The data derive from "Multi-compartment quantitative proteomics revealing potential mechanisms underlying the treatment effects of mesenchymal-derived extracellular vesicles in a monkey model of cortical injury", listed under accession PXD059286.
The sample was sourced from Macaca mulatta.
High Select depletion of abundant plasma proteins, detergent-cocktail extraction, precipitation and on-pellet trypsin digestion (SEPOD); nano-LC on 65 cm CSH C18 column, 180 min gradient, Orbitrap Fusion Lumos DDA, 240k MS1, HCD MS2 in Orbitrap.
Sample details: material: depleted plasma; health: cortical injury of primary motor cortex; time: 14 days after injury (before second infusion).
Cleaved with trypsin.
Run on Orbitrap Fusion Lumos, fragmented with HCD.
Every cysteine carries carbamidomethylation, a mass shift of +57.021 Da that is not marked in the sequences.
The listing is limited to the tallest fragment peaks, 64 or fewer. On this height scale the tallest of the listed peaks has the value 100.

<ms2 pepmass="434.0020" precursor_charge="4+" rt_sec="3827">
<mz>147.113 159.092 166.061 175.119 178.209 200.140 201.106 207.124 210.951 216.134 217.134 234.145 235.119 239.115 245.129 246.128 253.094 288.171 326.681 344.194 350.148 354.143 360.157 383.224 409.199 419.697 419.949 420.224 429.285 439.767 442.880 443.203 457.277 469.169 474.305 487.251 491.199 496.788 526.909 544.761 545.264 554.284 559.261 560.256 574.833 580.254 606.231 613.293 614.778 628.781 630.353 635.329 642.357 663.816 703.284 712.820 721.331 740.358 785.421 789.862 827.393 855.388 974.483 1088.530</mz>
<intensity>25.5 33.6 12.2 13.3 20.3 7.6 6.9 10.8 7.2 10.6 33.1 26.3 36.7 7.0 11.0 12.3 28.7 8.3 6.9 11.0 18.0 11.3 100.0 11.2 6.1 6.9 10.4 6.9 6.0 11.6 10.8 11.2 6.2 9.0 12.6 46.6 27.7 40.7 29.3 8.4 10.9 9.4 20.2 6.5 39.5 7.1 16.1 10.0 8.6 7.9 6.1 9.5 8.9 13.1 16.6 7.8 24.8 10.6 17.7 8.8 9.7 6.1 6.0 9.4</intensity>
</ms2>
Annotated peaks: y1 +R (175.119) | y5 2+ (326.681) | y6 2+ +L (383.224) | y7 2+ +L (439.767) | y8 2+ +N (496.788) | y10 2+ +GV (574.833) | b3 +KTN (344.194) | b4 +I (457.277) | b6 +QG (642.357) | y5-NH3 (635.329) | y11-NH3 2+ (630.353) | a4 (429.285)
Proposed peptides:
1. KTNIQGVNLLFSSRR 0.99
PTMs: none
Elemental formula: C75H129N25O22
Cleavages seen: 9 of 14
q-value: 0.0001
Observed mass: 1731.979 Da